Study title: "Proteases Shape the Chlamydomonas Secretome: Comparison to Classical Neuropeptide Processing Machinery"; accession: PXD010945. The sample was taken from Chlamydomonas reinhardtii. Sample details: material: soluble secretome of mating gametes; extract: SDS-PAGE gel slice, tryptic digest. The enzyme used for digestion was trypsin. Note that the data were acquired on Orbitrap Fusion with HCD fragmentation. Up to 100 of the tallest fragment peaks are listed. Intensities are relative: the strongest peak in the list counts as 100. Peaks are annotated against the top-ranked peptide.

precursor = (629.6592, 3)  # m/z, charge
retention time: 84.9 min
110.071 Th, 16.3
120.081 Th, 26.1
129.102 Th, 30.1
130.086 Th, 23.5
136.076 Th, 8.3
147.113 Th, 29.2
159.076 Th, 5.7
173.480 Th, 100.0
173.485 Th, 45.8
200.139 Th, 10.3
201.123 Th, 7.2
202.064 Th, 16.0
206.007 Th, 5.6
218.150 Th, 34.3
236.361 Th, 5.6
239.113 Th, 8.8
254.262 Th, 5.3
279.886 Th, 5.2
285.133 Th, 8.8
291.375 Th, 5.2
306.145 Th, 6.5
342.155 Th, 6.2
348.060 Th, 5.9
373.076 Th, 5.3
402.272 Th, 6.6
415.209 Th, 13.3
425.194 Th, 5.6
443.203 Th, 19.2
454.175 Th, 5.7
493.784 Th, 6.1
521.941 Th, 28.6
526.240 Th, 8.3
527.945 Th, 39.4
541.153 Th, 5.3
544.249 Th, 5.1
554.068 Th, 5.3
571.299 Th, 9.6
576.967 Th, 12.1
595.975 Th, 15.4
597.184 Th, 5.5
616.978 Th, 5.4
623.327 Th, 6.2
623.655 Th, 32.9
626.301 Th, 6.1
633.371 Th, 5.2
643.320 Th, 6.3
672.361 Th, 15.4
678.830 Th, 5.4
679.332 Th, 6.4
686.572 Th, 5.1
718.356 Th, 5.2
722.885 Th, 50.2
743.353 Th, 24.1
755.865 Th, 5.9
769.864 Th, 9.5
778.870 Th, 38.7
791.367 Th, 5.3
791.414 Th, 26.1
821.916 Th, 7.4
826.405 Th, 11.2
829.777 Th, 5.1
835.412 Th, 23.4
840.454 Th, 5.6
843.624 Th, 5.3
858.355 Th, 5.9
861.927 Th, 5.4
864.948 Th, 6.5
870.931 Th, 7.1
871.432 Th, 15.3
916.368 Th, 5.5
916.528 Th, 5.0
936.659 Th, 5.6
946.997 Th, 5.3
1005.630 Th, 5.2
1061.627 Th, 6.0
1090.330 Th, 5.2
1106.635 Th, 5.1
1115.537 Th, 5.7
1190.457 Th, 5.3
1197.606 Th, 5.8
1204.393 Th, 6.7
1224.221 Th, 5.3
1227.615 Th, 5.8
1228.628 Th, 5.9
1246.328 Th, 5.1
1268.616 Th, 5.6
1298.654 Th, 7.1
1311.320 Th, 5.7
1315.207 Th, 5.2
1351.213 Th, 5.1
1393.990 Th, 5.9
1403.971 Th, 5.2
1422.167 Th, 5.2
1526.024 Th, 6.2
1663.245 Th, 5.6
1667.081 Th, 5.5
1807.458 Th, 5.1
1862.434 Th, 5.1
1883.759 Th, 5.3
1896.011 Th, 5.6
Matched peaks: y1 +K at 147.11 | y2 +A at 218.15 | y4 +AL at 402.27 | y9^2 at 493.78 | y12^2 +VEE at 672.36 | y13^2 +T at 722.89 | y14^2 +H at 791.41 | y14^3 at 527.95 | y15^2 +F at 864.95 | y15^3 at 576.97 | y16^3 +G at 595.98 | b2 +TG at 159.08 | b3 +F at 306.15 | b4 +H at 443.20 | b5 +T at 544.25 | b6 +V at 643.32 | b12^2 at 678.83 | b13^2 +E at 743.35 | b14^2 +A at 778.87 | b15^2 +L at 835.41 | b16^2 +A at 870.93 | y1-H2O at 129.10 | y1-NH3 at 130.09 | y2-H2O at 200.14 | y2-NH3 at 201.12 | y11-NH3 at 1227.62 | b4-H2O at 425.19 | b5-H2O at 526.24 | b14-H2O^2 at 769.86 | b15-H2O^2 at 826.41 | b16-H2O^2 at 861.93 | a4 at 415.21 | p-H2O^3 at 623.66 | internal HT at 239.11 | internal FH at 285.13 | internal GFH at 342.16 | imm. H at 110.07 | imm. F at 120.08 | b12^2 iso1 at 679.33 | y11-NH3 iso1 at 1228.63
Interpretation: TGFHTVEEALRDEALAK, probability 0.99
Mods: none
Molecular formula: C82H131N23O28
Calculated monoisotopic mass: 1885.9534 Da
Error: +1.3 ppm
Bonds covered: 12 of 16
Protein: Aminoglycoside phosphotransferase domain-containing protein (CHLRE_07g334350v5, A0A2K3DK39)
Location: 41-57
Protein's organism: Chlamydomonas reinhardtii
Observed mass: 1885.956 Da
Order not shown by the fragments: A9-D12